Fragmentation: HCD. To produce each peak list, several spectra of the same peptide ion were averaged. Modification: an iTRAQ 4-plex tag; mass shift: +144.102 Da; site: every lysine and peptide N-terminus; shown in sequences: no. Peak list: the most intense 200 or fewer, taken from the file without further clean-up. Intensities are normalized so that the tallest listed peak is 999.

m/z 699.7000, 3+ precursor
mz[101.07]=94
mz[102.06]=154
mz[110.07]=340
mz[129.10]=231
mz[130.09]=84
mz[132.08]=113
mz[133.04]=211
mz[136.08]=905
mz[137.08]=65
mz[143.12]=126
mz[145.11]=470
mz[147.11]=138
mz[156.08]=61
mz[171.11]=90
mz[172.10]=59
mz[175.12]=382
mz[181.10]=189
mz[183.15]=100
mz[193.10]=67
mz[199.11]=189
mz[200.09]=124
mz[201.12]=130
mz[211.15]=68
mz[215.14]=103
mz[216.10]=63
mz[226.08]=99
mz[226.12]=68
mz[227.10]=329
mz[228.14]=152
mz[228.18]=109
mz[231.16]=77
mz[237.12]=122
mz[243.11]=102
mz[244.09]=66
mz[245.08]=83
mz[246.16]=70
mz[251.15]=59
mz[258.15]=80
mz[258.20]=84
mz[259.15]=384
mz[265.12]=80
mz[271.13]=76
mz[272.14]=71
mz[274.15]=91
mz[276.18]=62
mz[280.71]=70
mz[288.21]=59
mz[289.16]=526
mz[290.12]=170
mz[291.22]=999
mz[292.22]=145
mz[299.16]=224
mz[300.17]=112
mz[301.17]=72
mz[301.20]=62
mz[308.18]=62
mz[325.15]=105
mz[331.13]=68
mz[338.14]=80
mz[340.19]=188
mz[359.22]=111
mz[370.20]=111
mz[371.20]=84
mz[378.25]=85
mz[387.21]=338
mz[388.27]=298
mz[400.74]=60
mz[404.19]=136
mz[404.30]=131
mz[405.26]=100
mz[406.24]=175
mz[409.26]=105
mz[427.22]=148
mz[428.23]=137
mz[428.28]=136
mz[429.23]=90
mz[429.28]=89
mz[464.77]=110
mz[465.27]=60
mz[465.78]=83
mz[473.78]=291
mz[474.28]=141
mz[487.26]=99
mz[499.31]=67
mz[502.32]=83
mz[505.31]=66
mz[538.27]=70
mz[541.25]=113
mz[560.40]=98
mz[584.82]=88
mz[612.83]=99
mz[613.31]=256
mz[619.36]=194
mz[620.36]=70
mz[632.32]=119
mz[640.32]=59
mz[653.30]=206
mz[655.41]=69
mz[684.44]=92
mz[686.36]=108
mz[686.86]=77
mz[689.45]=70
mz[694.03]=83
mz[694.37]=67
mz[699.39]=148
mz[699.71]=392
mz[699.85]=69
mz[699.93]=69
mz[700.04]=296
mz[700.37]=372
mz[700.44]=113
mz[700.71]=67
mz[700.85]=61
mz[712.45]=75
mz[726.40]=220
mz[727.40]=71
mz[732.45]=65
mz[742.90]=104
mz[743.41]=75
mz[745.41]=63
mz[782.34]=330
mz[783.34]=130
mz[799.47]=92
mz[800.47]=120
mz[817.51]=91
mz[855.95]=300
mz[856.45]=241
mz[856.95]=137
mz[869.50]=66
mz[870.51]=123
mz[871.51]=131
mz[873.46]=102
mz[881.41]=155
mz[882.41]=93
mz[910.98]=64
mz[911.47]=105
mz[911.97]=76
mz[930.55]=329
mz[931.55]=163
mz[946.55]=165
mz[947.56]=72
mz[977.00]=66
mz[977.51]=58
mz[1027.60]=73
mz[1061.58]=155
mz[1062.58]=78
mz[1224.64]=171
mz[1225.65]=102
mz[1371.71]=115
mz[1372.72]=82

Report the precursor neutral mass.
Using (m/z − 1.00728) × 3, the mass is 2096.078 Da.

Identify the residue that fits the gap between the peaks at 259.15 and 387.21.
The spacing comes out at 128.06. That corresponds to glutamine (Q), residue mass 128.06.

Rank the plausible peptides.
1. NQPELFYDEQELKR, 0.99

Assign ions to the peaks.
101.07: immonium Q | 102.06: immonium E | 136.08: immonium Y | 137.08: immonium Y iso1 | 145.11: whole tag | 175.12: y1 | 231.16: a1 | 259.15: b1 | 280.71: y3^2 | 340.19: internal-PEL | 359.22: a2 | 387.21: b2 | 400.74: y5-17^2 | 409.26: y5^2 | 464.77: y6-18^2 | 465.27: y6-18^2 iso1 | 473.78: y6^2 | 474.28: y6^2 iso1 | 487.26: internal-PELF | 560.40: y3 | 612.83: y8^2 | 613.31: b4 | 686.36: y9^2 | 686.86: y9^2 iso1 | 689.45: y4 | 694.03: precursor-17^3 | 694.37: precursor-17^3 iso1 | 699.71: precursor^3 | 700.04: precursor^3 iso1 | 700.37: precursor^3 iso2 | 700.71: precursor^3 iso3 | 726.40: b5 | 727.40: b5 iso1 | 742.90: y10^2 | 743.41: y10^2 iso1 | 800.47: y5-17 | 817.51: y5 | 855.95: y12^2 | 856.45: y12^2 iso1 | 856.95: y12^2 iso2 | 873.46: b6 | 910.98: y13-18^2 | 911.47: y13-17^2 | 911.97: y13-17^2 iso1 | 946.55: y6 | 947.56: y6 iso1 | 1061.58: y7 | 1062.58: y7 iso1 | 1224.64: y8 | 1225.65: y8 iso1 | 1371.71: y9 | 1372.72: y9 iso1

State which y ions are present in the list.
y1, y3, y4, y5, y6, y7, y8, y9, y10 and y12.

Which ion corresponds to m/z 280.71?
Assignment for m/z 280.71: y3^2, i.e. the last 3 residues (LKR), charge 2+.

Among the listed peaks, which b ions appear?
b1, b2, b4, b5 and b6.